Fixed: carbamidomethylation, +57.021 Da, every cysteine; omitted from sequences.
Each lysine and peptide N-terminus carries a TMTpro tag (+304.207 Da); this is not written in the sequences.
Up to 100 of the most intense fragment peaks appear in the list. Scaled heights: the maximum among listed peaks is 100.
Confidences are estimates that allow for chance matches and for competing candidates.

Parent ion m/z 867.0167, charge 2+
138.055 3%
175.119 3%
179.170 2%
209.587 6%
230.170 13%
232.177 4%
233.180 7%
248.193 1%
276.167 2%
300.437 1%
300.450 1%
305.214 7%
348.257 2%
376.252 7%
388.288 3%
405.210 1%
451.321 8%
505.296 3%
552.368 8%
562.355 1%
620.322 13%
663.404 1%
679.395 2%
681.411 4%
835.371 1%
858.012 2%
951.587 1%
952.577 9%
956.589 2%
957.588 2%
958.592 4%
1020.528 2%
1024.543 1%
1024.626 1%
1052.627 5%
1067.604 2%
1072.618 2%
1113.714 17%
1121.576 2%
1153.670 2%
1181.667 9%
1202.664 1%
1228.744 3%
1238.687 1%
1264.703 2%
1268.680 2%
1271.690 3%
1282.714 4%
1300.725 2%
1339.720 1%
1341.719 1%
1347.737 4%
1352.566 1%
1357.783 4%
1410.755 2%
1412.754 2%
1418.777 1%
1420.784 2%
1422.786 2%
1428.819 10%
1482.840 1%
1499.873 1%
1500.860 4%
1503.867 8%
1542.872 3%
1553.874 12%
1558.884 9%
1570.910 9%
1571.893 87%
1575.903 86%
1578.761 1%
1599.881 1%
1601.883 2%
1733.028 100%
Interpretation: AEDKETK, probability 99%
Modifications: only the fixed ones
Formula: C57[13C]21H132N12[15N]6O24
Calculated monoisotopic mass: 1732.0189 Da
Error: -0.0 ppm
Matched intensity: 38%
Bonds covered: 6 of 6
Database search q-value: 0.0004
Source protein: Isoform 3 of Aspartyl/asparaginyl beta-hydroxylase (ASPH, Q12797-3)
Precursor neutral mass: 1732.019 Da
Assigned peaks: 451.32 = y(1) +K | 552.37 = y(2) +T | 681.41 = y(3) +E | 1113.71 = y(4) +K | 1228.74 = y(5) +D | 1357.78 = y(6) +E | 679.40 = y(6)^2+ | 376.25 = b(1) +A | 505.30 = b(2) +E | 620.32 = b(3) +D | 1052.63 = b(4) +K | 1181.67 = b(5) +E | 1282.71 = b(6) +T | 663.40 = y(3)-18 | 1264.70 = b(6)-18 | 348.26 = a(1) | 1024.63 = a(4) | 1153.67 = a(5) | 858.01 = parent-18^2+ | 1733.03 = parent | 305.21 = intact tag

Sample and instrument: The material is from Homo sapiens. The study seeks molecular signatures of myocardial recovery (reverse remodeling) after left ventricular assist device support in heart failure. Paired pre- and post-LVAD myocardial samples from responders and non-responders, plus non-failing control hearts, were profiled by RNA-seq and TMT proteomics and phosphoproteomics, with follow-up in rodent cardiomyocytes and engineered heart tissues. Enzyme: trypsin. The mass spectrometer used for acquisition was Q Exactive HF-X. Fragment m/z values are singly charged equivalents where a charge could be assigned, and as recorded otherwise.